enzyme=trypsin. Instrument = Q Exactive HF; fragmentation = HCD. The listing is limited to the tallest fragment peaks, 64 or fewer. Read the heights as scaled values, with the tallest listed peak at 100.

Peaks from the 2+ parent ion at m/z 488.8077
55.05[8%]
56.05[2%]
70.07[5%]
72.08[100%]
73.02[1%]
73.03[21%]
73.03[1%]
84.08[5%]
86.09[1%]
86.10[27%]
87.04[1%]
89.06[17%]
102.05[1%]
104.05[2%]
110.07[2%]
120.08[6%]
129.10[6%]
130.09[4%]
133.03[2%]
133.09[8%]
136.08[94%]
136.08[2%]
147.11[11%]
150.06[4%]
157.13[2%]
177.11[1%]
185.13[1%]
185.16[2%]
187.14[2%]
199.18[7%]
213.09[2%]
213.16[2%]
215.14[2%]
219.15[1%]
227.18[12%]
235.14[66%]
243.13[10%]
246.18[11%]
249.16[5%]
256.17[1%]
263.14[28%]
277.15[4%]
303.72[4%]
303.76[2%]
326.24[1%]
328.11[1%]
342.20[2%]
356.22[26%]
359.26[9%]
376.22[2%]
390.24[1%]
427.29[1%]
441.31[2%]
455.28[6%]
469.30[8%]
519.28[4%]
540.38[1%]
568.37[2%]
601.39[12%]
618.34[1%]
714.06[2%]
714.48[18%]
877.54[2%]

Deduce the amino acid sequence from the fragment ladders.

Precursor m/z 488.8077 at 2+ works out to 975.601 Da neutral mass.

y fragments, read from the C-terminus, starting with one water and one proton (19.018):
y1 147.11: +128.09 = K
y2 246.18: +99.07 = V
y3 359.26: +113.08 = L/I
y5 601.39: +242.13 = perhaps E + L/I, or K + N (order unknown)
y6 714.48: +113.09 = L/I
y7 877.54: +163.06 = Y
From the last y ion up to MH+: 99.07 = V

Reading the b ions from the N-terminus, with a proton (1.007) as the start:
b2 263.14: +262.13 = perhaps V + Y (order unknown)
b3 376.22: +113.08 = L/I
b5 618.34: +242.12 = perhaps E + L/I, or K + N, or N + Q (order unknown)
Gap between the last b ion and the whole peptide (MH+, less water): 340.26 = a gap (residues unknown)

These steps get as far as VYL{242.12}LVK, leaving the gaps open. Each L may be isoleucine.

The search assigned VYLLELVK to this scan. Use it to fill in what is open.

242.12 Da is LE, whose residues add up to 242.127.
Its calculated mass is 975.600 Da, and the precursor gives 975.601.

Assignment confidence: 99%
Identified fragments: Imm-V at 72.08 | Imm-K-NH3 at 84.08 | Imm-L/I at 86.10 | Imm-E at 102.05 | y1-H2O at 129.10 | y1-NH3 at 130.09 | Imm-Y at 136.08 | y1 at 147.11 | int(LV-CO) at 185.16 | int(LL-CO) at 199.18 | int(LV) at 213.16 | int(LE-CO) at 215.14 | int(LL) at 227.18 | a2 at 235.14 | int(LE) at 243.13 | y2 at 246.18 | int(YL-CO) at 249.16 | b2 at 263.14 | int(YL) at 277.15 | int(ELV) at 342.20 | int(LLE) at 356.22 | y3 at 359.26 | b3 at 376.22 | int(YLL) at 390.24 | int(LELV) at 455.28 | int(LLEL) at 469.30 | int(YLLE) at 519.28 | y5 at 601.39 | b5 at 618.34 | y6 at 714.48 | y7 at 877.54